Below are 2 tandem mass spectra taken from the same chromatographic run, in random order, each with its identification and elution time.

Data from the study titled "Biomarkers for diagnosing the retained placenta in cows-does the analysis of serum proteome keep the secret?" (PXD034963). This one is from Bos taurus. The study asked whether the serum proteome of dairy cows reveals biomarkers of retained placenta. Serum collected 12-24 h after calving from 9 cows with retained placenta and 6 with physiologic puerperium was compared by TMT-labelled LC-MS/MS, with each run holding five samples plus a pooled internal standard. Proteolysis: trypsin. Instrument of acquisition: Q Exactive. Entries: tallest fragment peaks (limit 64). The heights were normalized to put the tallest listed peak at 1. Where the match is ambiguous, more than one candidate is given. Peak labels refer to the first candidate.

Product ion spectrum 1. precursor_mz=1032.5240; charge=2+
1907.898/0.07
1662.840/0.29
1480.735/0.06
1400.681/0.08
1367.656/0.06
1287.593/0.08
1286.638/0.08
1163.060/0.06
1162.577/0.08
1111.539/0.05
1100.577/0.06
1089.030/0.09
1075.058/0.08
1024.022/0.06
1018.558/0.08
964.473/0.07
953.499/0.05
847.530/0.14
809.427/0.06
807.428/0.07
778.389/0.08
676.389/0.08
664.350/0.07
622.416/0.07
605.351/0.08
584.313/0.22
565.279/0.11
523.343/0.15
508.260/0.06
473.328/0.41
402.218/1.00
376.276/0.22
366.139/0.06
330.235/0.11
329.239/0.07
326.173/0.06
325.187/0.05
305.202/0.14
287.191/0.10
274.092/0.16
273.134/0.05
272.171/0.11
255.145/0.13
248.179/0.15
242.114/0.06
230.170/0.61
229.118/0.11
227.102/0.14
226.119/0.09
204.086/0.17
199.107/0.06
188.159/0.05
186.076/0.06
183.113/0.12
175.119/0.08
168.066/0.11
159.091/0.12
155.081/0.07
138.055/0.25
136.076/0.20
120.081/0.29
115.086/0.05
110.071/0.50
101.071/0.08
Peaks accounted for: y1+ = 175.119 | y2+ = 272.171 | y6+ = 584.313 | y9+ = 953.499 | y10+ = 1100.577 | y12+ = 1400.681 | y14+ = 1662.840 | b1+ = 287.191 | b2+ = 402.218 | b3+ = 565.279 | b4+ = 664.350 | b5+ = 778.389 | b6+ = 964.473 | b7+ = 1111.539 | b9+ = 1367.656 | b10+ = 1480.735 | y2-NH3+ = 255.145 | p-NH3++ = 1024.022 | int. PGS = 242.114 | immonium Q = 101.071 | immonium F = 120.081 | immonium Y = 136.076 | immonium W = 159.091 | intact tag = 230.170
Best match: [TMT6plex]-GN[Deamidated]YVNWFQQIPGSAPR [0.99]
tR = 94.5 min

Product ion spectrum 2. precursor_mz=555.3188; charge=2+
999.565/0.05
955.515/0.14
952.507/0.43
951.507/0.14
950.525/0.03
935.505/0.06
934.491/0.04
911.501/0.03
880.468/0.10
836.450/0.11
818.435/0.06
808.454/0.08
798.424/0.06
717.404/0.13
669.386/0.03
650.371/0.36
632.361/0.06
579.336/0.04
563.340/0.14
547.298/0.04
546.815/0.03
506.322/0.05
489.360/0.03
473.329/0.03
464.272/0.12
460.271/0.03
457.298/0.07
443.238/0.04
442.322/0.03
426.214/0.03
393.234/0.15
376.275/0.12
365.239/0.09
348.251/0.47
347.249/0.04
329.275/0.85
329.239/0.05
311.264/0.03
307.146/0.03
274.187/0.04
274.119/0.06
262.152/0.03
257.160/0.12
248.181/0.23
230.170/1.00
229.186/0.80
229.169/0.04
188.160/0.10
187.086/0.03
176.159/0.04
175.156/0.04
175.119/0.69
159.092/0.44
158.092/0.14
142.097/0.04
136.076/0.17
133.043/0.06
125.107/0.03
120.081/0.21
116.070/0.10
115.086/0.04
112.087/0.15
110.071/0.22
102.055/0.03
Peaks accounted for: y1+ = 175.119 | y2+ = 274.187 | y3+ = 460.271 | y4+ = 547.298 | y6+ = 717.404 | b1+ = 393.234 | b2+ = 464.272 | b3+ = 563.340 | b4+ = 650.371 | b5+ = 836.450 | y1-NH3+ = 158.092 | y2-NH3+ = 257.160 | y3-NH3+ = 443.238 | b4-H2O+ = 632.361 | b5-H2O+ = 818.435 | a1+ = 365.239 | a5+ = 808.454 | immonium R-NH3 = 112.087 | immonium Y = 136.076 | immonium W = 159.092 | intact tag = 230.170
Best match: [TMT6plex]-YAVSWVR [0.99]
tR = 70.2 min